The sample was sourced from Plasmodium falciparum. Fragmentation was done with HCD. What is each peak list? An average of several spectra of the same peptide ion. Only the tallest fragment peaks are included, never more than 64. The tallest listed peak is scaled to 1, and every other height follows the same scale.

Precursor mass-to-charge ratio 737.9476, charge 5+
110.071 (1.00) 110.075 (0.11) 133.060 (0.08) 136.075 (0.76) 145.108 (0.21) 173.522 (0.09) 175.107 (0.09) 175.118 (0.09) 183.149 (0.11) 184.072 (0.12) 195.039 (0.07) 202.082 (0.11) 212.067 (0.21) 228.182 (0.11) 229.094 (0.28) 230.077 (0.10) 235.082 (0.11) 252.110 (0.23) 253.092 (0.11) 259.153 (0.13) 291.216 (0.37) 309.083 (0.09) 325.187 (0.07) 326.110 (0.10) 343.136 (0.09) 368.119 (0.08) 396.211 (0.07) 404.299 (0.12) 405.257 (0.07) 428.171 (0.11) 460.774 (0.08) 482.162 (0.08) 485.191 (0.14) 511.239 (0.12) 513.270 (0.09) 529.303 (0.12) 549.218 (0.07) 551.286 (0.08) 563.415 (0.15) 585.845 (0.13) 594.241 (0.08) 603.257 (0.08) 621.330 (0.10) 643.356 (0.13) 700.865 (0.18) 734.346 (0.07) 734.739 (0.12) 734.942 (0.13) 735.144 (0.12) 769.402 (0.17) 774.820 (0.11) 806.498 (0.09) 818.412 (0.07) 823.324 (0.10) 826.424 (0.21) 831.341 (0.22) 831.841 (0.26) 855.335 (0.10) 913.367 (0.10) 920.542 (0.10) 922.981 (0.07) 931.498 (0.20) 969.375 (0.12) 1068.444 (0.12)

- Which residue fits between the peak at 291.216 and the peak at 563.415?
  The spacing of 272.199 matches lysine (K) with an iTRAQ 4-plex tag, whose residue mass is 272.197.

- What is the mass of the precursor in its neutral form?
  Neutral mass: 3684.702 Da; formula: (m/z − 1.00728) × 5.

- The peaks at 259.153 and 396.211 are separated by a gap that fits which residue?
  Gap 137.058: histidine (H), residue mass 137.059.

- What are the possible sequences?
  #1 [iTRAQ4plex]-NHDNDDNVHNNNNYPINHDDLHNNEK[iTRAQ4plex]K[iTRAQ4plex] - firm, 99%

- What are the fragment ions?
  y_1 291.216
y_2 563.415
y_4 806.498
y_5 920.542
y_5²⁺ 460.774
y_6²⁺ 529.303
y_7²⁺ 585.845
y_8²⁺ 643.356
y_9²⁺ 700.865
y_10²⁺ 769.402
y_10³⁺ 513.270
y_11²⁺ 826.424
y_11³⁺ 551.286
y_13²⁺ 931.498
y_13³⁺ 621.330
b_1 259.153
b_2 396.211
b_3 511.239
b_6 855.335
b_6²⁺ 428.171
b_7 969.375
b_7²⁺ 485.191
b_8 1068.444
b_9²⁺ 603.257
b_13²⁺ 831.341
y_13-NH3²⁺ 922.981
precursor-H2O⁵⁺ 734.346
internal-DN-CO 202.082
internal-NN 229.094
internal-DN 230.077
internal-HN 252.110
internal-HD 253.092
internal-PIN 325.187
internal-NNN 343.136
internal-HDD 368.119
internal-HDND 482.162
H immonium 110.071
Y immonium 136.075
whole tag 145.108
b_13²⁺ 13C 831.841

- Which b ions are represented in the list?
  b1, b2, b3, b6, b7, b8, b9 and b13.